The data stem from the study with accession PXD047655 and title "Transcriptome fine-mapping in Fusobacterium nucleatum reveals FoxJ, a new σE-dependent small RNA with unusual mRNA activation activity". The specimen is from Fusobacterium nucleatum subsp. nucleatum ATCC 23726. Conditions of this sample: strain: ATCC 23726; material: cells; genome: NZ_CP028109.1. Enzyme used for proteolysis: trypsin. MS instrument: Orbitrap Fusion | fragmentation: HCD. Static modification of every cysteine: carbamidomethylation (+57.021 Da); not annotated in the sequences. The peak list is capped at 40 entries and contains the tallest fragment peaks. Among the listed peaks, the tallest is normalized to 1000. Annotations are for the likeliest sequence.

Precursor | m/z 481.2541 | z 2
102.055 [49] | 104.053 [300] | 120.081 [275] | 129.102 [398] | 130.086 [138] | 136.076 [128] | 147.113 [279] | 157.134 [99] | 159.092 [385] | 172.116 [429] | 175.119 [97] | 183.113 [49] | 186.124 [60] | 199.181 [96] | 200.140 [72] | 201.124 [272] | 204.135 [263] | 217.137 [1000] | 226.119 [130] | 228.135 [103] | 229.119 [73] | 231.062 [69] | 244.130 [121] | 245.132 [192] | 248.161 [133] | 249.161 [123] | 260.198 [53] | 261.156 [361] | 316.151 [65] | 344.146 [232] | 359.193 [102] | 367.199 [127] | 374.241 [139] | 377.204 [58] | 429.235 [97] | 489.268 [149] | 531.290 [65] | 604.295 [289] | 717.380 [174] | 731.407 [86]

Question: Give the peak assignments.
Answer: {"147.113": "y1 +K", "261.156": "y2 +N", "374.241": "y3 +I", "489.268": "y4 +D", "604.295": "y5 +N[Deamidated]", "717.380": "y6 +I", "359.193": "y6^2", "245.132": "b2 +ML", "129.102": "y1-H2O", "130.086": "y1-NH3", "244.130": "y2-NH3", "217.137": "a2", "200.140": "internal IN-CO", "201.124": "internal IN[Deamidated]-CO", "228.135": "internal IN", "229.119": "internal IN[Deamidated]", "231.062": "internal N[Deamidated]D", "344.146": "internal IN[Deamidated]D", "104.053": "imm(M)"}

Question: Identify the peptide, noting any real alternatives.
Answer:
1) MLIN[Deamidated]DINK: high

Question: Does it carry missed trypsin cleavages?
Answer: Missed cleavages: none.